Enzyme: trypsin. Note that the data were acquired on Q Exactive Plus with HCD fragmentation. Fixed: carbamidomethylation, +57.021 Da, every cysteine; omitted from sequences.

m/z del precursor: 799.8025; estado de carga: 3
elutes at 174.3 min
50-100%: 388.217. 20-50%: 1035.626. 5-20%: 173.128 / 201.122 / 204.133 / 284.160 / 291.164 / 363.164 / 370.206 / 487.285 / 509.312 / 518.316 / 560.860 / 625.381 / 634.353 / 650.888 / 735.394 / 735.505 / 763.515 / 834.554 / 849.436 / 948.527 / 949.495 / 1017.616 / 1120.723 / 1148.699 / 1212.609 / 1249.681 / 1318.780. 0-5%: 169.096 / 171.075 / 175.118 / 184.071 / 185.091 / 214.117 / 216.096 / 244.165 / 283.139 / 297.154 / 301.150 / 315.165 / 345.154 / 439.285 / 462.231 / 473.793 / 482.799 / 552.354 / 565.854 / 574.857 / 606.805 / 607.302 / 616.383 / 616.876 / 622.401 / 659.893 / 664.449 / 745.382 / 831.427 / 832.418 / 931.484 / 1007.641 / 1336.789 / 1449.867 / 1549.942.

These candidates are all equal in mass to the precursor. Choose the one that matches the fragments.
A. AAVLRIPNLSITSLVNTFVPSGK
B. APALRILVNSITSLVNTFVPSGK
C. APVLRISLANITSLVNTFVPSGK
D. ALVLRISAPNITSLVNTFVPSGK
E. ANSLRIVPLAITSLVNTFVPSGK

Answer: B
Tally of matched b and y ions: 16 for A, 19 for B, 17 for C, 16 for D and 17 for E.

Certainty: 99%
Explained peaks: y2 = 204.13; y3 = 291.16; y4 = 388.22; y5 = 487.29; y6 = 634.35; y7 = 735.39; y8 = 849.44; y12 = 1249.68; b2 = 169.10; b5 = 509.31; b6 = 622.40; b8 = 834.55; b10 = 1035.63; b10++ = 518.32; b11 = 1148.70; b11++ = 574.86; b12++ = 625.38; b13 = 1336.79; b14 = 1449.87; y4-H2O = 370.21; y8-H2O = 831.43; y8-NH3 = 832.42; y9-NH3 = 931.48; b10-H2O = 1017.62; b11-H2O++ = 565.85; b12-H2O++ = 616.38; b13-H2O = 1318.78; b13-H2O++ = 659.89; internal-SI-CO = 173.13; internal-PS = 185.09; internal-SI = 201.12; internal-VN = 214.12; internal-NT = 216.10; internal-VNS-H2O = 283.14; internal-VPS = 284.16; internal-NSI-H2O = 297.15; internal-VNS = 301.15; internal-NSI = 315.17; internal-NTF-H2O = 345.15; internal-NTF = 363.16; internal-VNTF = 462.23; internal-PALRIL = 664.45